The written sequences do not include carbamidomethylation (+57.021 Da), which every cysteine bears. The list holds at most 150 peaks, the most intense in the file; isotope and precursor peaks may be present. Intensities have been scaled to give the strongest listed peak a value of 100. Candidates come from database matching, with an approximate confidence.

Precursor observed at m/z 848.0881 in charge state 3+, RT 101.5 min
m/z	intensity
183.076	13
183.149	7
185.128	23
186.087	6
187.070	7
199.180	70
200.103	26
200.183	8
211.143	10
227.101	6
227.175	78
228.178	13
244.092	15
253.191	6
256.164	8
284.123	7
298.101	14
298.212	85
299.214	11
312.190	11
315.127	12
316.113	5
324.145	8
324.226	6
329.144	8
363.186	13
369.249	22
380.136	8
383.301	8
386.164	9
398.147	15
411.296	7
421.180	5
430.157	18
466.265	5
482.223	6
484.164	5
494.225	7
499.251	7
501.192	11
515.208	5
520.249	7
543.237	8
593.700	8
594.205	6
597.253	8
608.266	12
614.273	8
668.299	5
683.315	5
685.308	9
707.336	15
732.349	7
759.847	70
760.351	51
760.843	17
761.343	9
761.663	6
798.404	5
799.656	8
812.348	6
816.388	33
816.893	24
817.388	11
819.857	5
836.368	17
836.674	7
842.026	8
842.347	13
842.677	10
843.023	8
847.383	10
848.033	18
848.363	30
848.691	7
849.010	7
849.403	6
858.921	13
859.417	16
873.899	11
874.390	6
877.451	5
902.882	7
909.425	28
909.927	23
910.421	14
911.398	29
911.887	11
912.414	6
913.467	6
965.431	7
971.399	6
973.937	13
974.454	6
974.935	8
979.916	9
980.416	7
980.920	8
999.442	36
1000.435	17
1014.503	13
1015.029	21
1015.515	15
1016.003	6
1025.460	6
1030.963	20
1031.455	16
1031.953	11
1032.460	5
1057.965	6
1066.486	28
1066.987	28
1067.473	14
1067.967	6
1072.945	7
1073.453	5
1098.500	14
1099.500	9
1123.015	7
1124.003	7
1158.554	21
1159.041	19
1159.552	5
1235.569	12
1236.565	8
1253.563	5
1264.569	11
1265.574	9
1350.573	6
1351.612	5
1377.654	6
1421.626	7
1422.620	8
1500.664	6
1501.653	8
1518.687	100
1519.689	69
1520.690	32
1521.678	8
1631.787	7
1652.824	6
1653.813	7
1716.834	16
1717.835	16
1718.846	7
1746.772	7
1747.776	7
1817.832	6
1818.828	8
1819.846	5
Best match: ILALANEADIPADHVYEVNMSEK
Assignment confidence: confident
Competing matches: nothing close
Chemical formula: C111H176N28O38S; Bond coverage: 19 of 22; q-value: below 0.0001; Protein: Membrane metalloprotease (BATR1942_02755, A0ABM5LUM2); Species: Bacillus atrophaeus
Interpreted peaks: internal IP-28 (183.149), internal LA (185.128), internal AN (186.087), internal AD (187.070), a2 (199.180), a2+i (200.183), internal IP (211.143), b2 (227.175), b2+i (228.178), internal NE (244.092), internal ALA (256.164), internal PAD (284.123), internal EAD-18 (298.101), b3 (298.212), b3+i (299.214), internal ANE (315.127), internal EAD (316.113), y3 (363.186), internal LALA (369.249), a4 (383.301), internal ANEA (386.164), b4 (411.296), internal PADH (421.180), internal NEAD (430.157), y4 (494.225), internal PADHV (520.249), y5 (608.266), internal PADHVY (683.315), y6 (707.336), y13(2+) (759.847), y13(2+)+i (760.351), y14(2+) (816.388), y14(2+)+i (816.893), y14(2+)+2i (817.388), y7 (836.368), y15(2+) (873.899), y16(2+) (909.425), y16(2+)+i (909.927), y16(2+)+2i (910.421), y17-17(2+) (965.431), y17(2+) (973.937), y8 (999.442), b19-18(2+) (1016.003), y18(2+) (1030.963), y18(2+)+i (1031.455), y18(2+)+2i (1031.953), y18(2+)+3i (1032.460), y19-17(2+) (1057.965), y19(2+) (1066.486), y19(2+)+i (1066.987), y9 (1098.500), y9+i (1099.500), y20(2+) (1123.015), y21(2+) (1158.554), y10 (1235.569), y10+i (1236.565), y11 (1350.573), y12 (1421.626), y12+i (1422.620), y13-18 (1500.664), y13-17 (1501.653), y13 (1518.687), y13+i (1519.689), y13+2i (1520.690), y14 (1631.787), y15 (1746.772), y15+i (1747.776), y16 (1817.832), y16+i (1818.828), y16+2i (1819.846)

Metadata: The sample was taken from Bacillus atrophaeus ATCC 9372. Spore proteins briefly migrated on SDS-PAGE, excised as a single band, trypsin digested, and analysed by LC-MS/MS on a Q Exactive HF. Sample conditions: strain: ATCC 9372; material: spores; extract: SDS-PAGE single band, trypsin digest. Digestion: trypsin. The data come from Q Exactive HF.